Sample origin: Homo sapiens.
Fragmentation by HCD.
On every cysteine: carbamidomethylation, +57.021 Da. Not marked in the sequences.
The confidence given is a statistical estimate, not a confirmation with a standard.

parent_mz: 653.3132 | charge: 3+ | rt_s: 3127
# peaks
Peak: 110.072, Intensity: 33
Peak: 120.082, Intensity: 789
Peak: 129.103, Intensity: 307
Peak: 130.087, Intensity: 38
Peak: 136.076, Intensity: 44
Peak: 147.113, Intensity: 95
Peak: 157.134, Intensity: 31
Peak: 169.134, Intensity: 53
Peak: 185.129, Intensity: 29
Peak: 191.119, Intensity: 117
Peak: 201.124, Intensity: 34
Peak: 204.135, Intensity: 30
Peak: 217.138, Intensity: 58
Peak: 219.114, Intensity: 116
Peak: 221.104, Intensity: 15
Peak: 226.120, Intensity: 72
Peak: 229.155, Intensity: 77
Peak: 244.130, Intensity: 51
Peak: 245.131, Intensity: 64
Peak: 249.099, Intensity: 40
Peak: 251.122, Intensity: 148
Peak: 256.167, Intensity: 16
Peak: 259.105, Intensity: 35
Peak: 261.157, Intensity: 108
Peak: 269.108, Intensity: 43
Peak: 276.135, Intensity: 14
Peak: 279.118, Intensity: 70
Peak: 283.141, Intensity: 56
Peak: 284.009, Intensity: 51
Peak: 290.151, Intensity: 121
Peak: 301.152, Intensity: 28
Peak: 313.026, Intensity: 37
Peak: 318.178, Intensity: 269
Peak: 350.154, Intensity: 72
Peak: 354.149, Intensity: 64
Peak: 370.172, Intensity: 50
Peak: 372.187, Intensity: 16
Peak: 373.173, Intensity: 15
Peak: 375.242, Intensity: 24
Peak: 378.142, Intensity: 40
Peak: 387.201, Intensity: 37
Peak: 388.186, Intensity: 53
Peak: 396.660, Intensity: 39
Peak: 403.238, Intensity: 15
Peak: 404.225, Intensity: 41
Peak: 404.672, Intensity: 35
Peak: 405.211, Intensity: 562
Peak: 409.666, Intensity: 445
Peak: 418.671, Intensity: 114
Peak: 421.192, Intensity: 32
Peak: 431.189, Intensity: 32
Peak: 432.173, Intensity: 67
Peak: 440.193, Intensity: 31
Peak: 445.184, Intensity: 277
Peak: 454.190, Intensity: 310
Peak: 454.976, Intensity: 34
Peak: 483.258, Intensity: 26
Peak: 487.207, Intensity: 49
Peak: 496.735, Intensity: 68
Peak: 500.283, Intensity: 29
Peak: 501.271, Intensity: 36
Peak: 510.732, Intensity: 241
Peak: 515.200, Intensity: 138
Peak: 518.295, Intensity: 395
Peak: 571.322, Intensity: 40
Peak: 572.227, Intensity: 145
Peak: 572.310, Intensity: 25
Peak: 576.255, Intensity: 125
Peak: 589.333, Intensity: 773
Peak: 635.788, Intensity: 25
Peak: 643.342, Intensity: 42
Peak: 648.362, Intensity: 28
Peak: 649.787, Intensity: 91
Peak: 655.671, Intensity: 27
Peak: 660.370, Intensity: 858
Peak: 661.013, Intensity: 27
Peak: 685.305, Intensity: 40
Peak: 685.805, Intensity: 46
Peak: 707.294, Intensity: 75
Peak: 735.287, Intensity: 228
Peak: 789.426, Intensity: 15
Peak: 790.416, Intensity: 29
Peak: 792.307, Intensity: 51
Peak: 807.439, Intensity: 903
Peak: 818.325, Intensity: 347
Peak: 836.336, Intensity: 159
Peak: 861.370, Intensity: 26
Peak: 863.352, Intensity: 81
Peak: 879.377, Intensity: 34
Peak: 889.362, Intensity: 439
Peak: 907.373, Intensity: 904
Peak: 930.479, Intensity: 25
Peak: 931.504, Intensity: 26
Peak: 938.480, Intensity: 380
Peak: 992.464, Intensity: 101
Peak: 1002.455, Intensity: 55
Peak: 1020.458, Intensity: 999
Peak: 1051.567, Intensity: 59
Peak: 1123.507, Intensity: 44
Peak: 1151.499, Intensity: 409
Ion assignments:
147.113 → y1
261.157 → y2
318.178 → y3
405.211 → y4
518.295 → y5
589.333 → y6
660.370 → y7
807.439 → y8
404.225 → y8^2
938.480 → y9
1051.567 → y10
249.099 → b2
378.142 → b3
515.200 → b4
572.227 → b5
735.287 → b6
836.336 → b7
418.671 → b7^2
907.373 → b8
454.190 → b8^2
1020.458 → b9
510.732 → b9^2
1151.499 → b10
576.255 → b10^2
649.787 → b11^2
685.305 → b12^2
129.103 → y1-H2O
130.087 → y1-NH3
244.130 → y2-NH3
301.152 → y3-NH3
387.201 → y4-H2O
388.186 → y4-NH3
500.283 → y5-H2O
501.271 → y5-NH3
571.322 → y6-H2O
572.310 → y6-NH3
643.342 → y7-NH3
789.426 → y8-H2O
790.416 → y8-NH3
818.325 → b7-H2O
409.666 → b7-H2O^2
889.362 → b8-H2O
445.184 → b8-H2O^2
1002.455 → b9-H2O
221.104 → a2
487.207 → a4
707.294 → a6
879.377 → a8
992.464 → a9
1123.507 → a10
157.134 → AL-CO internal
185.129 → AL internal
191.119 → FA-CO internal
201.124 → LS internal
217.138 → LM-CO internal
219.114 → FA internal
245.131 → LM internal
251.122 → MF-CO internal
256.167 → AAL internal
259.105 → SGN internal
279.118 → MF internal
290.151 → FAA internal
350.154 → MFA internal
372.187 → LSGN internal
403.238 → FAAL internal
421.192 → MFAA internal
110.072 → H immonium
120.082 → F immonium
136.076 → Y immonium
685.805 → b12^2+i
Top hit: [Gln->pyro-Glu]-QHEHGYTALMFAALSGNK
Certainty: 99%
Molecular formula: C87H128N24O26S
Calculated mass: 1956.9152 Da
Precursor error: +1.3 ppm
Intensity explained: 91%
Bonds covered: 16 of 17
Protein match: Ankyrin repeat and MYND domain-containing protein 2 (ANKMY2, Q8IV38)
Position in protein: 76-93
Species: Homo sapiens
Measured neutral mass: 1956.918 Da